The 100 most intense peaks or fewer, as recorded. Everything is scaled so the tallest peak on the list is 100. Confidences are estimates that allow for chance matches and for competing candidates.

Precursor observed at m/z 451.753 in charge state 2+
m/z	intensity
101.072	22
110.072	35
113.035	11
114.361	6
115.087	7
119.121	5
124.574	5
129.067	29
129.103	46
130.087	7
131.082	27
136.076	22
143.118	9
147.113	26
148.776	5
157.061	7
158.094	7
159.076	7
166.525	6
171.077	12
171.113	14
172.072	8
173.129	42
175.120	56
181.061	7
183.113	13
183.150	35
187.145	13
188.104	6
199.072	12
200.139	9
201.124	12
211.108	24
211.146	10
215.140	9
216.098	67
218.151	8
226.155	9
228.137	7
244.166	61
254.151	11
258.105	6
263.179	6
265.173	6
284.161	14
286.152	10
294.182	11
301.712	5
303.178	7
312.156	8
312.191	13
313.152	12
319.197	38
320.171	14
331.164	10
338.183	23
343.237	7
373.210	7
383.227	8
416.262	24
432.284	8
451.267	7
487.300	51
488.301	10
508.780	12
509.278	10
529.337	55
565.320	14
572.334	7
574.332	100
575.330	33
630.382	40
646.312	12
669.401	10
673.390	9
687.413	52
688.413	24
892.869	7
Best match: TNLSALQR, probability 0.90
Modifications: none
Intensity explained: 35%
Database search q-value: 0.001
Order taken from the database: T1-N2
Interpreted peaks: y1 175.120, y2 303.178, y3 416.262, y4 487.300, y5 574.332, y6 687.413, b2 216.098, y1-NH3 158.094, y2-NH3 286.152, y6-H2O 669.401, b2-NH3 199.072, b3-NH3 312.156, a2 188.104, imm(Q) 101.072, y4 isotope 488.301, y5 isotope 575.330, y6 isotope 688.413

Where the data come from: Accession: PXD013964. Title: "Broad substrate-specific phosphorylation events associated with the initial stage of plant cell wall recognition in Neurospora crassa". Source species: Neurospora crassa. Conditions of this sample: strain: FGSC 2489; genotype: wild type; medium: Vogel's salts, pre-grown on 2% sucrose; treatment: cellobiose; dose: 0.5%; time: 2 minute. The proteins had been digested by trypsin. Run on Q Exactive.